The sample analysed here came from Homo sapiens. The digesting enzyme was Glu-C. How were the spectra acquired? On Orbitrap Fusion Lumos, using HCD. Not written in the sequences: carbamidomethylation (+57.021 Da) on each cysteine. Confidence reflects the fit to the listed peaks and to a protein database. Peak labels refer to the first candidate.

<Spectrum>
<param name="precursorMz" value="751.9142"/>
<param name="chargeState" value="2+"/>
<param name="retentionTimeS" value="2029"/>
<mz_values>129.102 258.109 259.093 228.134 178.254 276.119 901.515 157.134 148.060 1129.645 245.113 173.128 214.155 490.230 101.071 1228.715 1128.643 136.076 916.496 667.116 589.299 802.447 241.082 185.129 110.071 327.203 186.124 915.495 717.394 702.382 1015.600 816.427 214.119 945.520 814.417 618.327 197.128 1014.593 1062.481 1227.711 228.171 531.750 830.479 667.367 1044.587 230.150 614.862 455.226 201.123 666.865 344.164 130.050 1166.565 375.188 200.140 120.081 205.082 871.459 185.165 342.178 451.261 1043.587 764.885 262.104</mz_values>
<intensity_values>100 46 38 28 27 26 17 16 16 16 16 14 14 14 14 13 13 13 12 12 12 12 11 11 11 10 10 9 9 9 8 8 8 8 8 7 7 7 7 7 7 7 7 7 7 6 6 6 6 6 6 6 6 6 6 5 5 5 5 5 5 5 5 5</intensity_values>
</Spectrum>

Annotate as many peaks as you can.
immonium Q 101.071
y1-H2O 130.050
immonium Y 136.076
y1 148.060
a2 157.134
b2 185.129
y2-H2O 258.109
y2-NH3 259.093
y2 276.119
internal-KPT 327.203
internal-NVQ 342.178
y3 375.188
b8 2+ 451.261
internal-PTYQ 490.230
internal-PTYQV 589.299
internal-PTYQVL 702.382
b7 802.447
b8 901.515
b9 1014.593
b9 isotope 1015.600
b10 1128.643
b10 isotope 1129.645
b11 1227.711

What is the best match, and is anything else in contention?
AIKPTYQVLNVQE (confidence 99%)

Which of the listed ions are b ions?
b2, b7, b8, b9, b10 and b11.

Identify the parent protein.
Nostrin (NOSTRIN, Q8IVI9), residues 97 to 109.

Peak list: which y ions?
y1, y2 and y3.

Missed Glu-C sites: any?
Zero missed sites.